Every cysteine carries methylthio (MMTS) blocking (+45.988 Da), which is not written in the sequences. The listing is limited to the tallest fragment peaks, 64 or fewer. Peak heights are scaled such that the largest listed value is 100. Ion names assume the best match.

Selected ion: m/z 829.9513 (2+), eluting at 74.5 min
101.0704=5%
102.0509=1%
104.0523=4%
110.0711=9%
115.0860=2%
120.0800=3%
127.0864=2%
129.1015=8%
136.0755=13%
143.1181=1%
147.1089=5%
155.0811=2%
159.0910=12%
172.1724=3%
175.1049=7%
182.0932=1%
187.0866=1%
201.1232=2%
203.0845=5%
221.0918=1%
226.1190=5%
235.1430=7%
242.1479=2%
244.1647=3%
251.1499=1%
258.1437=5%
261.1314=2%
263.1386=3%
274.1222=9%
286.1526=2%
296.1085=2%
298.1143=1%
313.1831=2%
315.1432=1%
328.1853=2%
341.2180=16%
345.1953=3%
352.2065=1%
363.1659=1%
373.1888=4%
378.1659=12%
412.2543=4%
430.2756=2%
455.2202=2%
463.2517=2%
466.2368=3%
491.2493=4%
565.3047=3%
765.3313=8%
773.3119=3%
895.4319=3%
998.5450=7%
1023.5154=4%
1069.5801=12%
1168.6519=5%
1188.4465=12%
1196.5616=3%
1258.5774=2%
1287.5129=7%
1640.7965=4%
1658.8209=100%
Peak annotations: 129.1015 is y1-H2O | 136.0755 is imm Y | 235.1430 is a2 | 244.1647 is y2 | 258.1437 is int(VAS) | 263.1386 is b2 | 328.1853 is int(VDL) | 341.2180 is y3 | 378.1659 is b3 | 412.2543 is y4 | 463.2517 is a4 | 491.2493 is b4 | 998.5450 is y10 | 1069.5801 is y11 | 1168.6519 is y12
Possible peptides:
  YVDLVASLVSAEAPPK 0.99
Chemical formula: C76H123N17O24
Calculated mass: 1657.8927 Da
Share of listed intensity explained: 29%
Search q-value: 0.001
Protein match: Enoyl-CoA delta isomerase 2, mitochondrial (EOD39_11918, A0A662YRL2)
Residues: 76-91
Observed mass: 1657.888 Da
Residues whose order the peaks leave open: Y1-V2, S7-E12, P15-K16

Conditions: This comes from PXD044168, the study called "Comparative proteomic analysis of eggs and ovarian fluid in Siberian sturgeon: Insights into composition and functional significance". Species: Acipenser baerii. The digestion used trypsin. What were the spectra measured on? Orbitrap Exploris 480.